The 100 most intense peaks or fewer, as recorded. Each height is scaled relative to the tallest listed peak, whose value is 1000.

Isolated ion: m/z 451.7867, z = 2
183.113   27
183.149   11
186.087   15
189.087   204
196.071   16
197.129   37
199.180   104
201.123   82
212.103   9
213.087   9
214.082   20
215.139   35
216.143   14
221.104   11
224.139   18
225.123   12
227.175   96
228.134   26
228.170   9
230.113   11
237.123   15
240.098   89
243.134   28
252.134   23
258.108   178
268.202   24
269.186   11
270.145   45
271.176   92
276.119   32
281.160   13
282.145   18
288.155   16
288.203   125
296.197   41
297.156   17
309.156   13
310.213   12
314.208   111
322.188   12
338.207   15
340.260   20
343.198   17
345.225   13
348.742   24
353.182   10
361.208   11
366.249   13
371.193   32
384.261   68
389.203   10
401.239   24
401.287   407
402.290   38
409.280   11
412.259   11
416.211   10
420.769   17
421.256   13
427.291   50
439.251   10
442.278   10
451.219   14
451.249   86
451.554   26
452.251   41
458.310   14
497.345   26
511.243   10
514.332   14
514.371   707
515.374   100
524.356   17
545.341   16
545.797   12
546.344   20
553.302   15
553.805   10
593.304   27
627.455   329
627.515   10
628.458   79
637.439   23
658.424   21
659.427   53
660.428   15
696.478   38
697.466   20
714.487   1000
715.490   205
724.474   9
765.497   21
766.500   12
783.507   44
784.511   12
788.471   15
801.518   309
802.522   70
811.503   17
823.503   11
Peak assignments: 288.203 is y2 | 401.287 is y3 | 514.371 is y4 | 627.455 is y5 | 714.487 is y6 | 801.518 is y7 | 189.087 is b2 | 276.119 is b3 | 389.203 is b4 | 271.176 is y2-NH3 | 384.261 is y3-NH3 | 497.345 is y4-NH3 | 696.478 is y6-H2O | 697.466 is y6-NH3 | 348.742 is y6-H2O 2+ | 783.507 is y7-H2O | 258.108 is b3-H2O | 371.193 is b4-H2O | 361.208 is a4 | 183.113 is internal SL-H2O | 199.180 is internal LL-CO | 201.123 is internal SL | 227.175 is internal LL | 270.145 is internal SSL-H2O | 288.155 is internal SSL | 296.197 is internal SLL-H2O | 314.208 is internal SLL | 340.260 is internal LLL | 401.239 is internal SSLL | 427.291 is internal SLLL | 402.290 is y3 isotope | 515.374 is y4 isotope | 628.458 is y5 isotope | 715.490 is y6 isotope | 784.511 is y7-H2O isotope | 802.522 is y7 isotope
Ranked matches:
1. TSSLLLIR: 0.99
Modified residues: none
Precursor mass error: -0.9 ppm
Bonds covered: 6 of 7
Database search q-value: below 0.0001
Protein match: Lipoprotein (CT1178, Q8KD76)
Location: 257-264
Organism: Chlorobaculum tepidum
Neutral mass: 901.559 Da
Residues whose order the peaks leave open: I7-R8

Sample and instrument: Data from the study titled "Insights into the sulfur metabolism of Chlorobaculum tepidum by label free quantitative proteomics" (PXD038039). The sample was obtained from Chlorobaculum tepidum TLS. Conditions of this sample: material: whole cell lysate; time: 40 hours post incubation. Enzymatic digestion was performed using trypsin. Spectra were acquired by HCD fragmentation.